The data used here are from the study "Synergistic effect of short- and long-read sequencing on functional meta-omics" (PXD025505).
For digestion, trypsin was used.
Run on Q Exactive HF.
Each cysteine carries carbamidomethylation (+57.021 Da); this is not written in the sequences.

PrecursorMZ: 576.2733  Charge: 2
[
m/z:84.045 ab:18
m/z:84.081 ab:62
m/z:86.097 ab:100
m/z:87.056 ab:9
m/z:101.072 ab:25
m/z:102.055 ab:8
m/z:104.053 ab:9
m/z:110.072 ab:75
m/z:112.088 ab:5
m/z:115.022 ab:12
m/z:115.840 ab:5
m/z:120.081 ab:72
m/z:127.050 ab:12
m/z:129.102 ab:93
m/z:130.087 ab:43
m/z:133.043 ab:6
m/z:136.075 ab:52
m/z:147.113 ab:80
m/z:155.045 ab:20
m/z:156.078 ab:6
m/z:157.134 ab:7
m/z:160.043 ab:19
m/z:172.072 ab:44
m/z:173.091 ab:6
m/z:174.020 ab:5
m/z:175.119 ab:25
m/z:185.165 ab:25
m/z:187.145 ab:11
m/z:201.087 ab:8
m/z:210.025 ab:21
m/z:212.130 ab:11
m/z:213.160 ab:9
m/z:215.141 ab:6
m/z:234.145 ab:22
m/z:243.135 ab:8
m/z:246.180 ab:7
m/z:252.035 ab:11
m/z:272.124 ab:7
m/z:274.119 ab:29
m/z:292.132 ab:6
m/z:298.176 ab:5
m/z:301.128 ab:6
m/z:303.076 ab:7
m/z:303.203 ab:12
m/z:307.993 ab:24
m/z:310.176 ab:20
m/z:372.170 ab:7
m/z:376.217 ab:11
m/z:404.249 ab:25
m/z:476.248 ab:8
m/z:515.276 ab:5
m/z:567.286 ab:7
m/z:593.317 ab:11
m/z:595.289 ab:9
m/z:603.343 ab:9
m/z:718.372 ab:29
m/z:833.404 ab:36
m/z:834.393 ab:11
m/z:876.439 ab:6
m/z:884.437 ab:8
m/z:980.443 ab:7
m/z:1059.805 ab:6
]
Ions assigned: [(147.11, "y(1)"), (246.18, "y(2)"), (303.20, "y(3)"), (404.25, "y(4)"), (603.34, "y(6)"), (718.37, "y(7)"), (833.40, "y(8)"), (172.07, "b(2)"), (129.10, "y(1)-H2O"), (130.09, "y(1)-NH3"), (515.28, "y(5)-NH3"), (155.05, "b(2)-NH3"), (301.13, "b(3)-H2O"), (84.05, "imm. Q-NH3"), (84.08, "imm. K-NH3"), (87.06, "imm. N"), (101.07, "imm. Q"), (120.08, "imm. F")]
Putative peptide: GNFDDAQTGVK
How sure: probable
Theoretical neutral mass: 1150.5255 Da; Precursor error: +5.7 ppm; Bond coverage: 8 of 10; Observed mass: 1150.532 Da; Residues whose order the peaks leave open: G1-N2, A6-Q7